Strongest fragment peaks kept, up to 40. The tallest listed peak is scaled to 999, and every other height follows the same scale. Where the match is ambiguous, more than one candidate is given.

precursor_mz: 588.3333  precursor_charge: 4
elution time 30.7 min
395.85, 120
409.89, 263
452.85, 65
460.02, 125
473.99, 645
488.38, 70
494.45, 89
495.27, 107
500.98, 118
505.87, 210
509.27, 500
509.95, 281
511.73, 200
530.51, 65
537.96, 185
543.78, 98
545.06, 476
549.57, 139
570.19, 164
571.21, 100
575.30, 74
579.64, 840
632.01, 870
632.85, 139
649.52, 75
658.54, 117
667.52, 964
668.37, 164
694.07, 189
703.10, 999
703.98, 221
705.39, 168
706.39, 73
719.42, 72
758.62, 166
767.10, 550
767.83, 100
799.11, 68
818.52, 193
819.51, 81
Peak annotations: 409.89: b8^2+, 473.99: b9^2+, 494.45: y8^2+, 509.27: b10^2+, 537.96: y9^2+, 545.06: b11^2+, 549.57: y15^3+, 575.30: b6-17, 632.01: y11^2+, 667.52: y12^2+, 703.10: y13^2+, 705.39: b7, 706.39: b7 isotope, 767.10: y14^2+, 818.52: b8, 819.51: b8 isotope
Best candidate: VANHVALLQAASTSKQQETLIK (90%)
Modifications: none; Calculated monoisotopic mass: 2349.3016 Da; Precursor mass error: +1.1 ppm; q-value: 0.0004; Neutral mass: 2349.304 Da; Order taken from the database: V1-L7, S12-T13, K15-K22

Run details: Recorded for this sample: run type: standard; material: synthetic tryptic peptide pool. Measured on Orbitrap Fusion ETD (CID). Fragment m/z values are accurate only to about 0.5. Sample: chemically synthesised peptides.